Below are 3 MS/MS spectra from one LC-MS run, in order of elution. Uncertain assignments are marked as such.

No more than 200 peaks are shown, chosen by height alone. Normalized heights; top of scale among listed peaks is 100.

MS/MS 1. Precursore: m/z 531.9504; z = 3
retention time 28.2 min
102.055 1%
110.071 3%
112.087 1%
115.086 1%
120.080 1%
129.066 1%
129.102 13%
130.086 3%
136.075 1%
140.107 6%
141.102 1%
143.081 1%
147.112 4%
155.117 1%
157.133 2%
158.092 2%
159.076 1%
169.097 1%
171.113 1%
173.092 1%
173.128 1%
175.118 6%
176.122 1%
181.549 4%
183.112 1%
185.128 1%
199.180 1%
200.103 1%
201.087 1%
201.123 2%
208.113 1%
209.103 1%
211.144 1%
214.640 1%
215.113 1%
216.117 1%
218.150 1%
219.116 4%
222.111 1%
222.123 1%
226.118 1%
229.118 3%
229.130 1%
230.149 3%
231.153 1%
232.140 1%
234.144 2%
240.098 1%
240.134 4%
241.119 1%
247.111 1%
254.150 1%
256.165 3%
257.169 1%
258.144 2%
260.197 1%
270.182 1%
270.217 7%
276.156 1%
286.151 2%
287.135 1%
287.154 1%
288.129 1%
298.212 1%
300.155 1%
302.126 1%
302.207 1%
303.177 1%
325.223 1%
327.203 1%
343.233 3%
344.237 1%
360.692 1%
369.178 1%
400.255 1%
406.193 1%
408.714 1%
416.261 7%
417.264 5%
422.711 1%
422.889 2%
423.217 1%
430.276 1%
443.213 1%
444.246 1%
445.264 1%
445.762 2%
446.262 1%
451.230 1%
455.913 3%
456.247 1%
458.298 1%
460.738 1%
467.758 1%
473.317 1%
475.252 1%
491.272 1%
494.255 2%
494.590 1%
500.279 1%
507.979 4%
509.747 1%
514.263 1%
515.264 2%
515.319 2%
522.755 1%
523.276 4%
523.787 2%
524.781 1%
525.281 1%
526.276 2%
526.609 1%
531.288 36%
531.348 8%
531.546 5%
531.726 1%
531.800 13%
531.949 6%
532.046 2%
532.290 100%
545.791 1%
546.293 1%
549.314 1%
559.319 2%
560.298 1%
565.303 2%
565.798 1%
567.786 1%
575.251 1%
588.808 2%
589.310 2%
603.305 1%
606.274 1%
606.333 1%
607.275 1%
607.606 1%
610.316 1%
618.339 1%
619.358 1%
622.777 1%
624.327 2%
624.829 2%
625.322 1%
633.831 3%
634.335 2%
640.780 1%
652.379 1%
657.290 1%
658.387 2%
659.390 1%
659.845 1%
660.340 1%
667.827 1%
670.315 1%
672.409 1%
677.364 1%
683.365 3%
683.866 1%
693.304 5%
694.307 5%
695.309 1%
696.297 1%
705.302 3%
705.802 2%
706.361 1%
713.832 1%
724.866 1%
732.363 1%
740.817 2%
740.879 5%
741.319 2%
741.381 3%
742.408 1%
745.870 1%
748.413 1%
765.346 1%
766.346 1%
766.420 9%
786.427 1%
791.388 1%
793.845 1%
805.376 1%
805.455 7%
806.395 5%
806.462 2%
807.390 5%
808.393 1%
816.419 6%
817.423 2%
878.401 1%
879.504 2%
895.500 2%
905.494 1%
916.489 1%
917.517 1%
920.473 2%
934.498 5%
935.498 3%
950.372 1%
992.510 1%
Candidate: IDVHRK[Propionyl]ENAGAAEK
Reliability: fair
Annotated peaks: 147.112: y1 +K, 276.156: y2 +E, 475.252: y5 +GAA, 546.293: y6 +A, 565.303: y10++, 633.831: y11++ +H, 422.889: y11+++, 683.365: y12++ +V, 455.913: y12+++, 740.879: y13++ +D, 494.255: y13+++, 229.118: b2 +ID, 934.498: b7, 467.758: b7++, 524.781: b8++ +N, 560.298: b9++ +A, 588.808: b10++ +G, 624.327: b11++ +A, 659.845: b12++ +A, 129.102: y1-H2O, 130.086: y1-NH3, 258.144: y2-H2O, 625.322: y11-NH3++, 732.363: y13-NH3++, 916.489: b7-H2O, 201.123: a2, 526.276: prec-NH3+++, 531.949: prec+++, 200.103: int(AGA), 102.055: Imm-E, 110.071: Imm-H, 112.087: Imm-R-NH3, 456.247: y12+++ isotope, 494.590: y13+++ isotope, 525.281: b8++ isotope, 526.609: prec-NH3+++ isotope, 589.310: b10++ isotope, 624.829: b11++ isotope, 634.335: y11++ isotope, 683.866: y12++ isotope, 741.381: y13++ isotope, 935.498: b7 isotope

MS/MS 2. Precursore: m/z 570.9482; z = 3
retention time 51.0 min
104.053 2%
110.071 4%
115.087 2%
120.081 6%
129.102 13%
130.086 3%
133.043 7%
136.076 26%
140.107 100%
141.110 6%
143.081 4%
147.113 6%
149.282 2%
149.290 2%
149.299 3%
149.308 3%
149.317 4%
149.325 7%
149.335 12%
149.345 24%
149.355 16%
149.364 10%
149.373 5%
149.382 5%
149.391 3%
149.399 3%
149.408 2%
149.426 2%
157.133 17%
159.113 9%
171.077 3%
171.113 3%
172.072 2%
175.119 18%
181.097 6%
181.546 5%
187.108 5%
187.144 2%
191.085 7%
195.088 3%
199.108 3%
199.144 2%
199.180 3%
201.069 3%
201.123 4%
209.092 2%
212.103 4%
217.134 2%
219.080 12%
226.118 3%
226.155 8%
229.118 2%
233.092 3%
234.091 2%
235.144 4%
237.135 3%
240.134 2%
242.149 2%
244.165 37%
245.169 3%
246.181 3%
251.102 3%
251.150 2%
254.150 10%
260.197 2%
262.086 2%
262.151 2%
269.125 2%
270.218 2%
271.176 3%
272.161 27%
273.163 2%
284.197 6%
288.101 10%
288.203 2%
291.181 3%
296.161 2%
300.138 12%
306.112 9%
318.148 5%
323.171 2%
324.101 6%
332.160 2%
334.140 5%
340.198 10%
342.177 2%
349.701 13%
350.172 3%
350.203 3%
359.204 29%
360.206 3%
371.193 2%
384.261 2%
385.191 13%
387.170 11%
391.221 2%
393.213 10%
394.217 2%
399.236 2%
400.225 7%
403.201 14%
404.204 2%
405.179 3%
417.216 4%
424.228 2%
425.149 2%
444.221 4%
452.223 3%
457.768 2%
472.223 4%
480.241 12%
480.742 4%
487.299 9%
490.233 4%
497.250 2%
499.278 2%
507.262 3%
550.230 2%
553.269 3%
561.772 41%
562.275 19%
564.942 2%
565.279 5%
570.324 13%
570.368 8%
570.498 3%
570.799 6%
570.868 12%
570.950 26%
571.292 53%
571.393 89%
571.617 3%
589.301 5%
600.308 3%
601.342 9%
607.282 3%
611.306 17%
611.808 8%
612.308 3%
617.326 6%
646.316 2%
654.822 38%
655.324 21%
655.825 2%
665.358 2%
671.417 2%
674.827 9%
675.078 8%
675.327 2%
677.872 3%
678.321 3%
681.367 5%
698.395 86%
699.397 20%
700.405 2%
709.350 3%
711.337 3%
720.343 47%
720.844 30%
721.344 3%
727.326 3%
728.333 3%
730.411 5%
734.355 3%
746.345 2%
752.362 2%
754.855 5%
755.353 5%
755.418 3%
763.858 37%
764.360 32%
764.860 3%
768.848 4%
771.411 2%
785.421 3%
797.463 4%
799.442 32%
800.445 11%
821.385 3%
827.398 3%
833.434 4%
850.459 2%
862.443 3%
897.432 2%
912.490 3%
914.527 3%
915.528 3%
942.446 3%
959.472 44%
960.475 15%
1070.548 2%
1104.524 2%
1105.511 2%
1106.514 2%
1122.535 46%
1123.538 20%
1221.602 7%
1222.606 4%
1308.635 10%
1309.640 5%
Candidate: K[Propionyl]SMSVYC[Carbamidomethyl]TPNKPSR
Reliability: good
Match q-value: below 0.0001 | Order not fixed by the main ion series: none
Annotated peaks: 175.119: y1 +R, 262.151: y2 +S, 359.204: y3 +P, 487.299: y4 +K, 601.342: y5 +N, 698.395: y6 +P, 349.701: y6++, 799.442: y7 +T, 400.225: y7++, 959.472: y8 +C[Carbamidomethyl], 480.241: y8++, 1122.535: y9 +Y, 561.772: y9++, 1221.602: y10 +V, 611.306: y10++, 1308.635: y11 +S, 654.822: y11++, 720.343: y12++ +M, 763.858: y13++ +S, 272.161: b2 +K[Propionyl]S, 403.201: b3 +M, 490.233: b4 +S, 589.301: b5 +V, 752.362: b6 +Y, 342.177: y3-NH3, 681.367: y6-NH3, 391.221: y7-H2O++, 942.446: y8-NH3, 1104.524: y9-H2O, 1105.511: y9-NH3, 711.337: y12-H2O++, 754.855: y13-H2O++, 254.150: b2-H2O, 385.191: b3-H2O, 472.223: b4-H2O, 734.355: b6-H2O, 157.133: a1, 244.165: a2, 564.942: prec-H2O+++, 565.279: prec-NH3+++, 570.950: prec+++, 159.113: int(SV-CO), 171.113: int(TP-CO), 181.097: int(TP-H2O), 187.108: int(SV), 191.085: int(SM-CO), 199.108: int(TP), 201.069: int(SM-H2O), 212.103: int(PN), 219.080: int(SM), 226.155: int(KP), 234.091: int(C[Carbamidomethyl]T-CO), 262.086: int(C[Carbamidomethyl]T), 288.101: int(SMS-H2O), 300.138: int(MSV-H2O), 306.112: int(SMS), 318.148: int(MSV), 324.101: int(YC[Carbamidomethyl]), 332.160: int(SVY-H2O), 340.198: int(PNK), 350.172: int(SVY), 405.179: int(SMSV), 425.149: int(YC[Carbamidomethyl]T), 104.053: Imm-M, 133.043: Imm-C(cam), 136.076: Imm-Y, 245.169: a2 isotope, 273.163: b2 isotope, 350.203: y6++ isotope, 360.206: y3 isotope, 404.204: b3 isotope, 480.742: y8++ isotope, 562.275: y9++ isotope, 611.808: y10++ isotope, 612.308: y10++ 2nd isotope, 655.324: y11++ isotope, 655.825: y11++ 2nd isotope, 699.397: y6 isotope, 700.405: y6 2nd isotope, 720.844: y12++ isotope, 721.344: y12++ 2nd isotope, 755.353: y13-H2O++ isotope, 764.360: y13++ isotope, 764.860: y13++ 2nd isotope, 800.445: y7 isotope, 960.475: y8 isotope, 1106.514: y9-NH3 isotope, 1123.538: y9 isotope, 1222.606: y10 isotope, 1309.640: y11 isotope

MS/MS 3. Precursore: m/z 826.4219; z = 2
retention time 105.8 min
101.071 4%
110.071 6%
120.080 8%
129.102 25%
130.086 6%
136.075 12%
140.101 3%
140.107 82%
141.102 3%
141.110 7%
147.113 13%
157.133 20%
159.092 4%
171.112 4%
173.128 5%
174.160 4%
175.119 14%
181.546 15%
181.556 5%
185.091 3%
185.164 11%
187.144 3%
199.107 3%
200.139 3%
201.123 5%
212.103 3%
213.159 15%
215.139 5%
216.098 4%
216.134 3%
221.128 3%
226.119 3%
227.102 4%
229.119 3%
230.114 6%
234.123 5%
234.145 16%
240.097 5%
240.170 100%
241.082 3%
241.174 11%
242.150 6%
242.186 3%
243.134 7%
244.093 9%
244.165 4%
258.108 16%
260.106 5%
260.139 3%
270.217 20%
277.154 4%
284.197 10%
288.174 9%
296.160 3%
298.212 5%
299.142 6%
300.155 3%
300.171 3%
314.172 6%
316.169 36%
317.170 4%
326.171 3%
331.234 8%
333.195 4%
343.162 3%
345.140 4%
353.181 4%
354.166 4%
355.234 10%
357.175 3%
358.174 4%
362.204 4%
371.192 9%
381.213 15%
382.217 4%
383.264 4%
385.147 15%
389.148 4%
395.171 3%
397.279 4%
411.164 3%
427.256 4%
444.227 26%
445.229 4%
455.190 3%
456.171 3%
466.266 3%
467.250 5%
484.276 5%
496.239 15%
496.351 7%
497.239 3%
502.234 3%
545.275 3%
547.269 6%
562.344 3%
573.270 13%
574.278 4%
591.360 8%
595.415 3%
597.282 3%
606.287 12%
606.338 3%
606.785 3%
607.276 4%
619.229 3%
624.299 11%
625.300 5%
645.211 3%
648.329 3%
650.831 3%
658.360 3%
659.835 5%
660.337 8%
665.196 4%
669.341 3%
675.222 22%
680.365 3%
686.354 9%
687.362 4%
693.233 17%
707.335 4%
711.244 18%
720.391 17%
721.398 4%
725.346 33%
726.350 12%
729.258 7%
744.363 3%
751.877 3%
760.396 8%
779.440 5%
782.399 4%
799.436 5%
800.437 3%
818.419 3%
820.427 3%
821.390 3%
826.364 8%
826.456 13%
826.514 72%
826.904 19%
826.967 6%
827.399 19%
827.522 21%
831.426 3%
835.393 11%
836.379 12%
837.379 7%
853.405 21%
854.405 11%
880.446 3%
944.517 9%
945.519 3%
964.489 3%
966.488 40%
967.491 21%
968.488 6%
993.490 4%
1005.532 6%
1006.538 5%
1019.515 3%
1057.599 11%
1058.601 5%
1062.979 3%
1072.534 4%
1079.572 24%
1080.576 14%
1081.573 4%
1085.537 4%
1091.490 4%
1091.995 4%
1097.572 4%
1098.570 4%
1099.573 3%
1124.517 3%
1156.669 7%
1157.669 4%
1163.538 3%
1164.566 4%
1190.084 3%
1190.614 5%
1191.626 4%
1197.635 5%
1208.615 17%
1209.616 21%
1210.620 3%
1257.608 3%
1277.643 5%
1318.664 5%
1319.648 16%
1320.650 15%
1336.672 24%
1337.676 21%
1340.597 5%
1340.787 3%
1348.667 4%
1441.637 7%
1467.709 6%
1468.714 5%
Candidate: K[Propionyl]MQELLQTQDFSK
Reliability: good
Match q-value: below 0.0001 | Order not fixed by the main ion series: none
Annotated peaks: 147.113: y1 +K, 234.145: y2 +S, 381.213: y3 +F, 496.239: y4 +D, 624.299: y5 +Q, 725.346: y6 +T, 853.405: y7 +Q, 966.488: y8 +L, 1079.572: y9 +L, 1208.615: y10 +E, 1336.672: y11 +Q, 1467.709: y12 +M, 316.169: b2 +K[Propionyl]M, 444.227: b3 +Q, 573.270: b4 +E, 686.354: b5 +L, 799.436: b6 +L, 129.102: y1-H2O, 130.086: y1-NH3, 216.134: y2-H2O, 606.287: y5-H2O, 607.276: y5-NH3, 707.335: y6-H2O, 835.393: y7-H2O, 836.379: y7-NH3, 1190.614: y10-H2O, 1318.664: y11-H2O, 1319.648: y11-NH3, 659.835: y11-H2O++, 299.142: b2-NH3, 744.363: b12-H2O++, 157.133: a1, 288.174: a2, 545.275: a4, 658.360: a5, 345.140: int(TQD), 353.181: int(QEL-H2O), 355.234: int(LLQ), 358.174: int(QTQ), 371.192: int(QEL), 389.148: int(MQE), 484.276: int(QELL), 502.234: int(MQEL), 101.071: Imm-Q, 120.080: Imm-F, 317.170: b2 isotope, 382.217: y3 isotope, 445.229: b3 isotope, 497.239: y4 isotope, 574.278: b4 isotope, 625.300: y5 isotope, 660.337: y11-H2O++ isotope, 687.362: b5 isotope, 726.350: y6 isotope, 800.437: b6 isotope, 837.379: y7-NH3 isotope, 854.405: y7 isotope, 967.491: y8 isotope, 968.488: y8 2nd isotope, 1080.576: y9 isotope, 1081.573: y9 2nd isotope, 1191.626: y10-H2O isotope, 1209.616: y10 isotope, 1210.620: y10 2nd isotope, 1320.650: y11-NH3 isotope, 1337.676: y11 isotope, 1468.714: y12 isotope

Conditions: The study's record names Escherichia coli and Homo sapiens. Sample details: strain: A549; material: cells; treatment: 4% formaldehyde fixation; dose: 1 mM labeling reagent; time: 30 min labeling; medium: Ham's F-12K with 10% FBS. The digesting enzyme was trypsin. Measured on Orbitrap Eclipse (HCD).